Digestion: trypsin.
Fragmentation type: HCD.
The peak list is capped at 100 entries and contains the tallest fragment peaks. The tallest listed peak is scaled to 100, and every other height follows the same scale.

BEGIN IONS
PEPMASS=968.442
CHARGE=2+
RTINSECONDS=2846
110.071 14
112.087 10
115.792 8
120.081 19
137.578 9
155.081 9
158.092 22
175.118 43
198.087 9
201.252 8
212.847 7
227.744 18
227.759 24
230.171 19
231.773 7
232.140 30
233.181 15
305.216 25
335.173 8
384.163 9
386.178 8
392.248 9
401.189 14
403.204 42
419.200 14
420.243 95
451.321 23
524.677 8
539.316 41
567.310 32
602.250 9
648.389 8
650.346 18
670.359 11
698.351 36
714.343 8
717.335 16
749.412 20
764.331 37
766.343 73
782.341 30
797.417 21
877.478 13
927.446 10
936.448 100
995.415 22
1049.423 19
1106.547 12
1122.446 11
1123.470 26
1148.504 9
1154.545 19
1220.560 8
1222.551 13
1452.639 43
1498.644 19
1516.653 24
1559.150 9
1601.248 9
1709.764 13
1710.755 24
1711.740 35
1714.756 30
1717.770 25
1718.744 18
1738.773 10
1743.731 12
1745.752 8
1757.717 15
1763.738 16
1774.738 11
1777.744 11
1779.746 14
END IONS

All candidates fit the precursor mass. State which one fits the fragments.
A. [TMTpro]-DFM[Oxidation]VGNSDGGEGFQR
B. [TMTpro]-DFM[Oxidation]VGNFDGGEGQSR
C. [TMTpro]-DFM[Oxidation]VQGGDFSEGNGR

The answer is C.

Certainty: confident
Ions assigned: 112.087: immonium R-NH3 | 120.081: immonium F | 158.092: y1-NH3 | 175.118: y1 | 232.140: y2 | 305.216: whole tag | 386.178: y4-NH3 | 392.248: a1 | 403.204: y4 | 420.243: b1 | 539.316: a2 | 567.310: b2 | 602.250: y6-NH3 | 650.346: b3-CH4SO | 714.343: b3 | 749.412: b4-CH4SO | 766.343: y7 | 877.478: b5-CH4SO | 936.448: precursor-CH4SO²⁺ | 995.415: y10 | 1106.547: b8-CH4SO | 1123.470: y11 | 1222.551: y12 | 1452.639: y14-CH4SO | 1498.644: y14-H2O | 1516.653: y14 | 1743.731: b14-H2O